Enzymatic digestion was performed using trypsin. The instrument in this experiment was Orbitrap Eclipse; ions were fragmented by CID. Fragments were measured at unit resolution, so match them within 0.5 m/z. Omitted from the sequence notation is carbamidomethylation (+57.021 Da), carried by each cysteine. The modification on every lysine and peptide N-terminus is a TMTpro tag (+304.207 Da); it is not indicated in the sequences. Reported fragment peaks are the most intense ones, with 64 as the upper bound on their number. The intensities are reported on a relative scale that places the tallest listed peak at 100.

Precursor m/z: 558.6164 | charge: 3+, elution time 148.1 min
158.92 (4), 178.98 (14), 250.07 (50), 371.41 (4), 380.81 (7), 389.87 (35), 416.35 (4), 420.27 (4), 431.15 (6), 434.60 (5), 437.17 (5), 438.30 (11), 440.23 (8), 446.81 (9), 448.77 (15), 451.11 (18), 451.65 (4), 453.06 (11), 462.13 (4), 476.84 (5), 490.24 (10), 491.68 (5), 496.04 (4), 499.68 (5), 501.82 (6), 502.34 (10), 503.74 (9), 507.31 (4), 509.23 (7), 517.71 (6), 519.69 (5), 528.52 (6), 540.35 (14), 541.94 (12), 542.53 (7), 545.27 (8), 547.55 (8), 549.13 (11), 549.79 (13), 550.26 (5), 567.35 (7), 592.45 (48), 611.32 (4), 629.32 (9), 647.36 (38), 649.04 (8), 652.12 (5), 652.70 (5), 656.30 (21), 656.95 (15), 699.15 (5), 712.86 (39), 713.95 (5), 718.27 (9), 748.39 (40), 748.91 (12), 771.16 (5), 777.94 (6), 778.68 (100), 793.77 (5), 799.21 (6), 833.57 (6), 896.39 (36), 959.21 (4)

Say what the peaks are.
- y1, 178.98
- y2, 250.07
- y4, 420.27
- y5, 567.35
- y7, 799.21
- y8, 896.39
- b3, 592.45
- b4, 778.68
- b4++, 389.87
- b5++, 438.30
- b6++, 503.74
- b9++, 656.30
- b10++, 712.86
- b11++, 748.39
- y5-H2O, 549.13
- b7-H2O++, 545.27
- b9-H2O++, 647.36

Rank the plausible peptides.
SSLWPMTFGLAC
Posterior probability: 99%

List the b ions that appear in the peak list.
b3, b4, b5, b6, b9, b10 and b11.